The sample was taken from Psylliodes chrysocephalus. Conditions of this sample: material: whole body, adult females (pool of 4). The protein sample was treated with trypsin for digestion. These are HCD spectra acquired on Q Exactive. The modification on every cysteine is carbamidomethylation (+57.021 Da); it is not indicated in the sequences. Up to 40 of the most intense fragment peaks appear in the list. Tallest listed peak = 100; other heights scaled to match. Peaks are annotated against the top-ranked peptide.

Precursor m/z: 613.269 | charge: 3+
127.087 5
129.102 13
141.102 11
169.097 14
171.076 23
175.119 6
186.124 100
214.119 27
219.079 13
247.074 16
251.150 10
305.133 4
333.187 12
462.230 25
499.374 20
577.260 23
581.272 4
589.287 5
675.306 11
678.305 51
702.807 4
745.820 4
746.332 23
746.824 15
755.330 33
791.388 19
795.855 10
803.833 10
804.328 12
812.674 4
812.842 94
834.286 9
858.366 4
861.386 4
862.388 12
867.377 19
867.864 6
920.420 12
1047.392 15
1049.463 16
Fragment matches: y1 +R = 175.119 | y3 +AS = 333.187 | y4 +E = 462.230 | y5 +D = 577.260 | y6 +T = 678.305 | y7 +I = 791.388 | y8 +E = 920.420 | y9 +E = 1049.463 | y10++ +K = 589.287 | y12++ +GD = 675.306 | y13++ +C = 755.330 | y14++ +D = 812.842 | y15++ +V = 862.388 | b2 +NV = 214.119 | b9 = 1047.392 | y13-H2O++ = 746.332 | y13-NH3++ = 746.824 | y14-H2O++ = 803.833 | y14-NH3++ = 804.328 | a2 = 186.124
Proposed sequence: NVDCGDKEEITDEASR, probability 0.99
Modifications: only the fixed ones
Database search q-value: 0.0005
Protein match: Chitin-binding type-2 domain-containing protein (PSYICH_LOCUS13953, A0A9P0GF50)
Species: Psylliodes chrysocephalus